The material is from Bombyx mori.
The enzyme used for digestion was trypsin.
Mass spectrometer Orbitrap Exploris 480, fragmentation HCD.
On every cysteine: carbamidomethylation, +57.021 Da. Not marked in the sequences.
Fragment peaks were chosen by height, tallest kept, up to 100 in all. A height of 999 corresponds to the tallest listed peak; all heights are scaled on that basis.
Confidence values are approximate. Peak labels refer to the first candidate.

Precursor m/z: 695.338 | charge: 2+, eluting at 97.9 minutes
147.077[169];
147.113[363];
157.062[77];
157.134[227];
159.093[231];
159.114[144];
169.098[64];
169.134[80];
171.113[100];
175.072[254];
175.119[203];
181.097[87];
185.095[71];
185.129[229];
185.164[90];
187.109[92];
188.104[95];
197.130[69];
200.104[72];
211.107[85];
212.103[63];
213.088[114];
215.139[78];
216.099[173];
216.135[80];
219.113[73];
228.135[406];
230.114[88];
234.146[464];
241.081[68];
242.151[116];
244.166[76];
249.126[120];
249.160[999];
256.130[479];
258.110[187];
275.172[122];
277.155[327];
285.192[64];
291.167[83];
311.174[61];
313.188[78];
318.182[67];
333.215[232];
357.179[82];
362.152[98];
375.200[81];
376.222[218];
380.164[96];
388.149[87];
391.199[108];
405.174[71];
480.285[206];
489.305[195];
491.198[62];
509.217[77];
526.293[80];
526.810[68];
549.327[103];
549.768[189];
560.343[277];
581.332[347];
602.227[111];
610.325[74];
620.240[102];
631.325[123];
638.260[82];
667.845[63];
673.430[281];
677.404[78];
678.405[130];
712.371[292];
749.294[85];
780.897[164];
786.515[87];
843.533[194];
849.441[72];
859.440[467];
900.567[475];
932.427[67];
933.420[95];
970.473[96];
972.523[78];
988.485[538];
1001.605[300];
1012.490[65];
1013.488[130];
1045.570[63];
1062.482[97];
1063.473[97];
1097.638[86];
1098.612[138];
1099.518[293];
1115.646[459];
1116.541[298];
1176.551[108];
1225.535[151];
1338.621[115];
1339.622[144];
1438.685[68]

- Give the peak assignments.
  {"y1 +K": 147.113, "y2 +S": 234.146, "y3 +V": 333.215, "y4 +F": 480.285, "y5 +T": 581.332, "y6 +M": 712.371, "y7 +F": 859.440, "y8 +E": 988.485, "y9 +Q": 1116.541, "b2 +SS": 175.072, "y2-H2O": 216.135, "y8-H2O": 970.473, "y9-NH3": 1099.518, "y9-H2O(2+)": 549.768, "b2-H2O": 157.062, "b3-H2O": 256.130, "a2": 147.077, "internal VQE": 357.179, "internal FMT-H2O": 362.152, "internal FMT": 380.164}

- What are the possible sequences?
  SSVQEFMTFVSK
Conf.: 99%

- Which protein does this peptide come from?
  Synaptobrevin homolog YKT6 (101736850, A0A8R2AP62), residues 35 to 46.